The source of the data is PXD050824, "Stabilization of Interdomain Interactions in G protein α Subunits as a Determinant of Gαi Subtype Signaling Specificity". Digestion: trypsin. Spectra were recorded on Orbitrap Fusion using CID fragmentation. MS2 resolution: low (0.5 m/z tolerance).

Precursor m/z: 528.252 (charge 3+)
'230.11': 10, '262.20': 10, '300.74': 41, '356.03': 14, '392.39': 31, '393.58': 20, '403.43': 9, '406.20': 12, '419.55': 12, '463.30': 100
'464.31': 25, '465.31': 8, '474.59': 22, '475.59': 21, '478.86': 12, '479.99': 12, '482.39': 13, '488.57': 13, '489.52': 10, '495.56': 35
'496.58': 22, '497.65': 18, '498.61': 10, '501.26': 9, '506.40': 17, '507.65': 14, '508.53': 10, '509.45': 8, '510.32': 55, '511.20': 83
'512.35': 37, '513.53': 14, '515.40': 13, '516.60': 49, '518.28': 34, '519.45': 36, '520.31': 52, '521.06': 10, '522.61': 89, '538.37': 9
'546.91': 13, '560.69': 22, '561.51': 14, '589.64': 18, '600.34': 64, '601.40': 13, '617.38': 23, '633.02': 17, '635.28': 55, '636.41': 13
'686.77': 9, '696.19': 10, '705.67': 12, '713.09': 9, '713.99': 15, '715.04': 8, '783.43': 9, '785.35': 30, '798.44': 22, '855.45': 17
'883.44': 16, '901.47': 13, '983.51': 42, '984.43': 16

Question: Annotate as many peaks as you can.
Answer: {"y(2) +SR": 262.20, "y(4) +SG": 406.20, "y(5) +G": 463.30, "y(6) +H": 600.34, "y(6)(2+)": 300.74, "y(8) +GQ": 785.35, "y(10)(2+) +SY": 518.28, "b(5)": 635.28, "b(6) +Y": 798.44, "b(7) +G": 855.45, "b(8) +Q": 983.51, "b(10)(2+) +HG": 589.64, "b(11)(2+) +S": 633.02, "b(5)-H2O": 617.38, "parent-H2O(3+)": 522.61, "y(5)+i": 464.31, "y(6)+i": 601.40, "b(5)+i": 636.41, "b(8)+i": 984.43}

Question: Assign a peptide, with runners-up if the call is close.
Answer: (+229.16)-GSSSSYGQHGSGSR, probability 99%

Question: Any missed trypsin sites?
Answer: No missed sites.

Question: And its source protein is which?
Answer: Hornerin (HRNR, Q86YZ3), residues 278 to 291.